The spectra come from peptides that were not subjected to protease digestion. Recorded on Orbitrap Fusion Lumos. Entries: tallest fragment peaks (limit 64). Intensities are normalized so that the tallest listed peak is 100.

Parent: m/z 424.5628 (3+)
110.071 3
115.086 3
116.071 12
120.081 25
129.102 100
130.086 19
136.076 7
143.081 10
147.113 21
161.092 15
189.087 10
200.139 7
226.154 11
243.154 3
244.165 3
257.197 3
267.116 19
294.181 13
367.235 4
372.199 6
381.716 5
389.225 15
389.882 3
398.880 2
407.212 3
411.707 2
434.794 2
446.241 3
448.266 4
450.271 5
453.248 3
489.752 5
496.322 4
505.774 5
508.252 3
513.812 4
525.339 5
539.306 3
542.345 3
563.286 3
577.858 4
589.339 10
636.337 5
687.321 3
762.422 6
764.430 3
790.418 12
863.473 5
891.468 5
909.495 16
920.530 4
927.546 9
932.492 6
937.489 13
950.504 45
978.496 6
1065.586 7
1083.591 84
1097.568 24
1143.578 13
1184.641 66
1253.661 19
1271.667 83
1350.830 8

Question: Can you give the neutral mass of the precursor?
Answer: 1270.667 Da, i.e. (m/z − 1.00728) × 3.

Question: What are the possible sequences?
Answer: STYRKGEGVFK
Match confidence: 99%

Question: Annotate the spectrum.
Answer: {"120.081": "immonium F", "129.102": "y1-H2O", "130.086": "y1-NH3", "136.076": "immonium Y", "147.113": "y1", "161.092": "a2", "189.087": "b2", "294.181": "y2", "411.707": "b7^2+", "448.266": "internal YRK", "450.271": "y4", "489.752": "b9^2+", "508.252": "b4", "563.286": "b10^2+", "636.337": "p^2+", "764.430": "y7", "920.530": "y8", "950.504": "a9", "978.496": "b9", "1065.586": "y9-H2O", "1083.591": "y9", "1184.641": "y10", "1271.667": "p"}

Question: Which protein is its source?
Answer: BBSome complex member BBS7 (BBS7, Q8IWZ6), residues 556 to 566.

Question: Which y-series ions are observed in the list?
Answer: y1, y2, y4, y7, y8, y9 and y10.

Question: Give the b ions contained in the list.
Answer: b2, b4, b7, b9 and b10.

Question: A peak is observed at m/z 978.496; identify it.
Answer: m/z 978.496 is labelled b9, which refers to the first 9 residues (STYRKGEGV), charge 1+.